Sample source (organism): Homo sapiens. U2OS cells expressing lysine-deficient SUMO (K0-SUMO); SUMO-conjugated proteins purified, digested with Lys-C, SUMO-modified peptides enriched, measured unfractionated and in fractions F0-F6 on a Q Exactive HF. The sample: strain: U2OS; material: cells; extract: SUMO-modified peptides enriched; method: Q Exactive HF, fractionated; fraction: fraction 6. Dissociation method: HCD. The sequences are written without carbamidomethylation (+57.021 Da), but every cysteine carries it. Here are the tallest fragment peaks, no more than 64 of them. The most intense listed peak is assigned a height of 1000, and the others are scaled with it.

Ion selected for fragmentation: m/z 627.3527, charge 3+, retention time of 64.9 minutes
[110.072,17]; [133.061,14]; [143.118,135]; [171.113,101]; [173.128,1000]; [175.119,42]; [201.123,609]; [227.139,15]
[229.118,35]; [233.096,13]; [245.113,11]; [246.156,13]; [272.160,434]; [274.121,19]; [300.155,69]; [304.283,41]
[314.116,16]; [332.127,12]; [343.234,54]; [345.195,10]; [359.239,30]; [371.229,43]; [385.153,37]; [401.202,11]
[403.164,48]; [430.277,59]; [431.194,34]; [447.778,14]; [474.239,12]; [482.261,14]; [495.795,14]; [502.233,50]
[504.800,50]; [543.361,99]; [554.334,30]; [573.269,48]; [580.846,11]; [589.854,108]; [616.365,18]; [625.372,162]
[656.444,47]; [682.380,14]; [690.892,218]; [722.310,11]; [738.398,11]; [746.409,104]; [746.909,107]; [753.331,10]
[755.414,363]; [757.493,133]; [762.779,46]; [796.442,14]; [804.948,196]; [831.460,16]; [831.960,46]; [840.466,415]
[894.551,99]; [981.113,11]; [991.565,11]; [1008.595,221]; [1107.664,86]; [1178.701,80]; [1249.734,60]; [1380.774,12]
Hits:
* SLAVEMAAVNHTILALAR	99%
Molecular formula: C82H142N24O24S | Explained intensity: 94% | Protein match: Homeobox-containing protein 1 (HMBOX1, Q6NT76) | Observed mass: 1879.036 Da | Stretches of unproven order: S1-L2
Interpreted peaks:
- imm. H, 110.07
- int AV-CO, 143.12
- int AV, 171.11
- a2, 173.13
- y1, 175.12
- b2, 201.12
- int VE, 229.12
- y2, 246.16
- b3, 272.16
- int MAA, 274.12
- int AVE, 300.16
- int EMA-H2O, 314.12
- int EMA, 332.13
- a4, 343.23
- y3, 359.24
- b4, 371.23
- int EMAA, 403.16
- y4, 430.28
- int AVEM, 431.19
- y8^2+, 447.78
- b5-H2O, 482.26
- y9-H2O^2+, 495.80
- y9^2+, 504.80
- y5, 543.36
- y10^2+, 554.33
- y11-H2O^2+, 580.85
- y11^2+, 589.85
- y12-H2O^2+, 616.37
- y12^2+, 625.37
- y6, 656.44
- y13-NH3^2+, 682.38
- y13^2+, 690.89
- y14-H2O^2+, 746.41
- y14-H2O^2+ 13C, 746.91
- y14^2+, 755.41
- y7, 757.49
- y15-NH3^2+, 796.44
- y15^2+, 804.95
- y16-H2O^2+, 831.46
- y16-NH3^2+, 831.96
- y16^2+, 840.47
- y8, 894.55
- y9-NH3, 991.57
- y9, 1008.60
- y10, 1107.66
- y11, 1178.70
- y12, 1249.73
- y13, 1380.77